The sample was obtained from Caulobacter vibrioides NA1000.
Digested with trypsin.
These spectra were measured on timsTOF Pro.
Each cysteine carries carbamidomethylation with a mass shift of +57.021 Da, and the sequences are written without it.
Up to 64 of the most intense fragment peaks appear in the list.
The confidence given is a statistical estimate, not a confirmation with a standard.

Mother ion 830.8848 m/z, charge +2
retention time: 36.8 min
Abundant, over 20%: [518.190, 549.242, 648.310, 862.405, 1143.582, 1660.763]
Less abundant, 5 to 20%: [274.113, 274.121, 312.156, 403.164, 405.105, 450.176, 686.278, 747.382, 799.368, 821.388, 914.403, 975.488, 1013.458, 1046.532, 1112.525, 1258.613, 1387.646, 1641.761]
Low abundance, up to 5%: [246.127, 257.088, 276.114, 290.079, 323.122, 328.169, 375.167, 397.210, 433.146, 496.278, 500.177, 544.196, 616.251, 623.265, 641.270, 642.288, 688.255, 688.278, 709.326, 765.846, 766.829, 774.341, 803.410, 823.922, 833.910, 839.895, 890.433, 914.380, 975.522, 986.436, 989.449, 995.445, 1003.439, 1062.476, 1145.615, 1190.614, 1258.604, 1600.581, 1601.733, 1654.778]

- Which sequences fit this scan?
  LCEDPALDVVVCDR
Conf.: near certain, 99%

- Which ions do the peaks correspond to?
  1660.763: precursor, 1143.582: y10, 518.190: b4, 549.242: y4, 648.310: y5, 862.405: y7, 450.176: y3, 405.105: int. CED, 799.368: b7, 747.382: y6, 975.488: y8, 274.121: b2, 1258.613: y11, 686.278: b6, 1387.646: y12, 1013.458: b9, 403.164: b3, 1112.525: b10, 1046.532: y9, 246.127: a2, 774.341: y13(2+), 290.079: int. CE, 500.177: b4-H2O, 397.210: int. DPAL, 375.167: a3, 496.278: int. PALDV, 995.445: b9-H2O, 433.146: y3-NH3

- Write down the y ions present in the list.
  y3, y4, y5, y6, y7, y8, y9, y10, y11, y12 and y13.

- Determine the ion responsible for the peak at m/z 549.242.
  Peak at m/z 549.242, assigned y4: the last 4 residues (VCDR), charge 1+.

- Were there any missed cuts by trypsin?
  No.